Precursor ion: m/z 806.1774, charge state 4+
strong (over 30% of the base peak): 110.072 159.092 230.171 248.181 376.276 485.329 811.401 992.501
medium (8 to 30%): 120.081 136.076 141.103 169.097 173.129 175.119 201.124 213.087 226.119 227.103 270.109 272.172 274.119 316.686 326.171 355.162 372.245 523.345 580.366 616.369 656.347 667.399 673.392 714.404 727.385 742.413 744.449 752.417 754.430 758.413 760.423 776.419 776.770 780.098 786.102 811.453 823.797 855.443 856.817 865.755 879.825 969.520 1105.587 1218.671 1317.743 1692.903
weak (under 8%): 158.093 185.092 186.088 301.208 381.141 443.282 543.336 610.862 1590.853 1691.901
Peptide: (tmt)-AALMGSM(ox)QGPDLLTSWVLLHQAGQAQPR (98%)
Precursor mass error: +3.6 ppm
Share of listed intensity explained: 43%
Organism: Synechococcus elongatus
Assigned peaks: 175.12 is y1, 272.17 is y2, 656.35 is y6, 727.39 is y7, 855.44 is y8, 992.50 is y9, 1105.59 is y10, 1218.67 is y11, 1317.74 is y12, 752.42 is y13(2+), 1590.85 is y14, 1691.90 is y15, 301.21 is b1, 372.25 is b2, 485.33 is b3, 616.37 is b4, 673.39 is b5, 760.42 is b6, 158.09 is y1-NH3, 742.41 is b6-H2O, 270.11 is internal-GPD, 326.17 is internal-PDL, 110.07 is H immonium, 159.09 is W immonium, 230.17 is intact tag, 1692.90 is y15 13C

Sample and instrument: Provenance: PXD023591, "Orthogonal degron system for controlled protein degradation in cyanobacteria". Organism of origin: Synechococcus elongatus PCC 7942 = FACHB-805. Proteolysis: trypsin.